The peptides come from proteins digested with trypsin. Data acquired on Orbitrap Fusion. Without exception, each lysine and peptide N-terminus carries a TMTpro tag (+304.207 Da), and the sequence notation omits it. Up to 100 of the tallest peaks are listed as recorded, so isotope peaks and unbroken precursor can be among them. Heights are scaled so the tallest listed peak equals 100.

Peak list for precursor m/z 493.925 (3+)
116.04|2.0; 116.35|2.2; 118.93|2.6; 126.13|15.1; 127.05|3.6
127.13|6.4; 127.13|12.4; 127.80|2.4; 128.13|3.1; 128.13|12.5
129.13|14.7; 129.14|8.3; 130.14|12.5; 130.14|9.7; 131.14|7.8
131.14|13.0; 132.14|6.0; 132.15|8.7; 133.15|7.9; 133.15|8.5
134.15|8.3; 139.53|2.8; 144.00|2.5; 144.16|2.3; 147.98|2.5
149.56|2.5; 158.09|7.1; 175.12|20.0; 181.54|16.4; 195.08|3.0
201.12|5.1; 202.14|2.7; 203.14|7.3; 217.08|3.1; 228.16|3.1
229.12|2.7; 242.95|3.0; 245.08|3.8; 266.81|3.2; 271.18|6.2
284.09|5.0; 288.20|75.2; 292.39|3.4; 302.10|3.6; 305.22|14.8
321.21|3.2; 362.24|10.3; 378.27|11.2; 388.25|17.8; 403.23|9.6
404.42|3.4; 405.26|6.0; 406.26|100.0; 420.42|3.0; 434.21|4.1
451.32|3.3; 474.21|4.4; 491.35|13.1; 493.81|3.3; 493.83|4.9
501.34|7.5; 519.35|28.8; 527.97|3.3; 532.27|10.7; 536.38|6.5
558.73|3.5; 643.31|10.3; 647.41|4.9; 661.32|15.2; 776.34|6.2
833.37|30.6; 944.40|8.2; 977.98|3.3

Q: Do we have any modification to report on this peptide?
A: No modification to report.

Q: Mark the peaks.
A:
406.26  b1
288.20  y2
833.37  y7
519.35  b2
175.12  y1
661.32  y5
126.13  tag reporter
305.22  tag ion
129.13  tag reporter
491.35  a2
131.14  tag reporter
128.13  tag reporter
130.14  tag reporter
127.13  tag reporter
378.27  a1
532.27  y4
643.31  y5-H2O
130.14  tag reporter
403.23  y3
132.15  tag reporter
133.15  tag reporter
129.14  tag reporter
134.15  tag reporter
944.40  y8-NH3
133.15  tag reporter
131.14  tag reporter
501.34  b2-H2O
158.09  y1-NH3
127.13  tag reporter
271.18  y2-NH3
776.34  y6
132.14  tag reporter
201.12  internal DL-CO
284.09  internal GDE-H2O
647.41  b3
245.08  internal DE
302.10  internal GDE
128.13  tag reporter
217.08  internal DE-CO
229.12  internal DL

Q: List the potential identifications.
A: TIQGDEEDLR
Match confidence: 99%

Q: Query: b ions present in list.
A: b1, b2 and b3.

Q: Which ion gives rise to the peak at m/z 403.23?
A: For m/z 403.23, the assignment is y3: the last 3 residues (DLR), charge 1+.

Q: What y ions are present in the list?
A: y1, y2, y3, y4, y5, y6 and y7.

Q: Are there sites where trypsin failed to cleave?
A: No missed sites.